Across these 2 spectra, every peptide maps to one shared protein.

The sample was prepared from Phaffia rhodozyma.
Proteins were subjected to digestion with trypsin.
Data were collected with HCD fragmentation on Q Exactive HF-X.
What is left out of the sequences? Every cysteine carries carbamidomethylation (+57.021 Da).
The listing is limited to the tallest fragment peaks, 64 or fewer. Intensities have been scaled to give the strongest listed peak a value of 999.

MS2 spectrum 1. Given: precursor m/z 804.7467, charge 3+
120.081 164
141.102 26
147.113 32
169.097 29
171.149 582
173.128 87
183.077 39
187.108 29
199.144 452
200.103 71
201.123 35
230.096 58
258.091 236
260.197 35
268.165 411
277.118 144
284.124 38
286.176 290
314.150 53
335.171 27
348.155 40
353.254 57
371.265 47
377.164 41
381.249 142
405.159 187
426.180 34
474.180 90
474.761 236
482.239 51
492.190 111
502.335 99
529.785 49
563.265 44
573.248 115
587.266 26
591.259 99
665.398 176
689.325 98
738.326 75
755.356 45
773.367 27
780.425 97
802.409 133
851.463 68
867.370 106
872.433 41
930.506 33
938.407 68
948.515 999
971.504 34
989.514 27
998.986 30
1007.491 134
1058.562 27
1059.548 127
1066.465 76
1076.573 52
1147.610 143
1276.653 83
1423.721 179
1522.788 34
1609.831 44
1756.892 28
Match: VVSLPCFSVFEAQPADYK[GG]LK, 0.99
Peak identities:
120.081  F immonium
141.102  internal PA-28
147.113  y1
169.097  internal PA
171.149  a2
173.128  internal SL-28
187.108  internal VS
199.144  b2
200.103  internal AQ
201.123  internal SL
230.096  internal PC-28
258.091  internal PC
260.197  y2
268.165  b3-18
277.118  internal FE
284.124  internal PAD
286.176  b3
348.155  internal FEA
381.249  b4-18
405.159  internal PCF
474.761  y7^2+
492.190  internal PCFS
502.335  y3
529.785  y8-18^2+
591.259  internal PCFSV
665.398  y4
689.325  internal PADYK[GG]
738.326  internal PCFSVF
780.425  y5
802.409  internal PADYK[GG]L
851.463  y6
872.433  b8-18
930.506  y7-18
948.515  y7
971.504  b9-18
989.514  b9
998.986  y16-17^2+
1007.491  y16^2+
1058.562  y8-18
1059.548  y8-17
1076.573  y8
1147.610  y9
1276.653  y10
1423.721  y11
1522.788  y12
1609.831  y13
1756.892  y14

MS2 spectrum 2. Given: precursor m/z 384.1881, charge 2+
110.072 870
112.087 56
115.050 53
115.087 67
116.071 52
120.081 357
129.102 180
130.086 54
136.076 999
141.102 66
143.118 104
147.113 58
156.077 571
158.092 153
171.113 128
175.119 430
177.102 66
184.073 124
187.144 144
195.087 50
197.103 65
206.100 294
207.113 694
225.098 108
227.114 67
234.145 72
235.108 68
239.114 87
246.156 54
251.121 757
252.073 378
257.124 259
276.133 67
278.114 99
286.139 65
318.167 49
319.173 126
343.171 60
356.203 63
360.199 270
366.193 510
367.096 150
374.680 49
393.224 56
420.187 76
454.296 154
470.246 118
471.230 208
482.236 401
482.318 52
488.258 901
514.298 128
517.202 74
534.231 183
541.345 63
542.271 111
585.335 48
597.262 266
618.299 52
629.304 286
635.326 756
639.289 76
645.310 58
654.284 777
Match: LGDYSGR, 0.99
Peak identities:
112.087  R-17 immonium
136.076  Y immonium
143.118  a2
158.092  y1-17
171.113  b2
175.119  y1
286.139  b3
319.173  y3
482.236  y4
597.262  y5
654.284  y6

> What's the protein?
Transketolase (A0A0F7SRS6).

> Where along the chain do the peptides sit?
LGDYSGR (403-409), VVSLPCFSVFEAQPADYKLK (583-602).

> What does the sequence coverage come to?
covered=27; length=686 residues; coverage=4%